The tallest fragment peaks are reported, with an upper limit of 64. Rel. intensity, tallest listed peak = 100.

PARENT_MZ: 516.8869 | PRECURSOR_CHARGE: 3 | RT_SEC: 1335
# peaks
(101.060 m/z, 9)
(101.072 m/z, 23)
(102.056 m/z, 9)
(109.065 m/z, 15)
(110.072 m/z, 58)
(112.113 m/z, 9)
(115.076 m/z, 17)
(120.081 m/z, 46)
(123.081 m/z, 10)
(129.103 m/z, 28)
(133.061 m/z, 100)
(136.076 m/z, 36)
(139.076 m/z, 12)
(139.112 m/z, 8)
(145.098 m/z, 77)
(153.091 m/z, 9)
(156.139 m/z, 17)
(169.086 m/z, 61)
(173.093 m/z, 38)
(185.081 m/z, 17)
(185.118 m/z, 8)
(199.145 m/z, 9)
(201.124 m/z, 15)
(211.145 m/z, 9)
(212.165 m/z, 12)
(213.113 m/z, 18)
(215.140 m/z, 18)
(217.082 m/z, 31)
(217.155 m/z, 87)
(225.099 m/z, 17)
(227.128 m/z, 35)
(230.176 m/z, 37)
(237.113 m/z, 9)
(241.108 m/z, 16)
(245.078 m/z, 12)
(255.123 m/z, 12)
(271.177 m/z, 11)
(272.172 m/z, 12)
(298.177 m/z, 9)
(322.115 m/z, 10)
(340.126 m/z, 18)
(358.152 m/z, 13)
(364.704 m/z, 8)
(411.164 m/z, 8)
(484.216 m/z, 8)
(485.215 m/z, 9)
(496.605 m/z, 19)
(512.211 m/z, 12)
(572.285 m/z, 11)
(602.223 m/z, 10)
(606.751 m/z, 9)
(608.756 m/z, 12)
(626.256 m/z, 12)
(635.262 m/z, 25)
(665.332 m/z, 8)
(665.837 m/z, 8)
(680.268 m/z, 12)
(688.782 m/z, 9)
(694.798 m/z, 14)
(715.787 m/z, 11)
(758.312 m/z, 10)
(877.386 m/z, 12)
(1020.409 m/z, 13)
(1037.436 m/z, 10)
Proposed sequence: TADSHPSYHTDGFN
Conf.: fairly confident
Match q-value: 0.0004 | Protein: DnaJ homolog subfamily C member 5 (Dnajc5, P60904) | Residues: 185-198 | Protein's organism: Mus musculus | Residues the ladder does not order: T1-A2, D3-H5, P6-D11
Assignments: imm(H) 110.072, imm(F) 120.081, y1 133.061, imm(Y) 136.076, a2 145.098, b2 173.093, DSH-H2O internal 322.115, DSH internal 340.126, ADSH internal 411.164, a5 484.216, HPSY internal 485.215, b5 512.211, b11²⁺ 606.751, b12-H2O²⁺ 626.256, b12²⁺ 635.262, y12-NH3²⁺ 680.268, y12²⁺ 688.782, y13-NH3²⁺ 715.787, y9-NH3 1020.409, y9 1037.436

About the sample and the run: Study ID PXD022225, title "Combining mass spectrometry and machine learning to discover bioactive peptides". The sample is from Mus musculus. Sample details: material: brain; strain: C57BL/KS; genotype: Lepr db/+; health: lean control; time: age 15 weeks. Measurement was carried out with no protease digestion. Fragmentation = HCD.